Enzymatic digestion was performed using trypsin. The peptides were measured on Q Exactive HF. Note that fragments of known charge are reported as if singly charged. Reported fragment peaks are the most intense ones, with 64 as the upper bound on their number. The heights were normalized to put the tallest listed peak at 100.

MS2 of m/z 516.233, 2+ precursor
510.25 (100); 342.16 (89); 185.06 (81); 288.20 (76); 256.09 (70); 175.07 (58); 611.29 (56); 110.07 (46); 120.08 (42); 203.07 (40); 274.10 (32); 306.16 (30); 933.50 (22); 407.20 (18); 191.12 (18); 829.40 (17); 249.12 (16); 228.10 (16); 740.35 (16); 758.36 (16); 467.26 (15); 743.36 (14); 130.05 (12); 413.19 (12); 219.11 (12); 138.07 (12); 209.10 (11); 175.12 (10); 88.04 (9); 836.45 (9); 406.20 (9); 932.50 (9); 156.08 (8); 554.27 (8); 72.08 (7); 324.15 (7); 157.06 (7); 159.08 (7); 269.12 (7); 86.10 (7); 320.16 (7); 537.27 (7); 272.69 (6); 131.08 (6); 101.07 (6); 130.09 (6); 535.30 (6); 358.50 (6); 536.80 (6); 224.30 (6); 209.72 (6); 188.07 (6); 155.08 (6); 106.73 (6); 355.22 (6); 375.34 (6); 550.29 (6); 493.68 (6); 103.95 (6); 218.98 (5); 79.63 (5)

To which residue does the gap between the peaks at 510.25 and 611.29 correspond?
The interval measures 101.04 and matches threonine (T), residue mass 101.05.

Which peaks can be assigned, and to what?
m/z 342.16: y2
m/z 413.19: y3
m/z 510.25: y4
m/z 611.29: y5
m/z 758.36: y6
m/z 829.40: y7
m/z 203.07: b2
m/z 274.10: b3
m/z 324.15: y2-H2O
m/z 740.35: y6-H2O
m/z 406.20: y7-H2O 2+
m/z 185.06: b2-H2O
m/z 256.09: b3-H2O
m/z 88.04: a1
m/z 175.07: a2
m/z 131.08: internal SA-CO
m/z 159.08: internal SA
m/z 191.12: internal AF-CO
m/z 209.10: internal AH
m/z 219.11: internal AF
m/z 249.12: internal FT
m/z 306.16: internal PAH
m/z 320.16: internal AFT
m/z 407.20: internal TPAH
m/z 110.07: Imm-H
m/z 120.08: Imm-F

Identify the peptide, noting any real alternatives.
DSAFTPAHW [0.99]

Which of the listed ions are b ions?
b2 and b3.

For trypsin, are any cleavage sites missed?
Missed cleavages: none.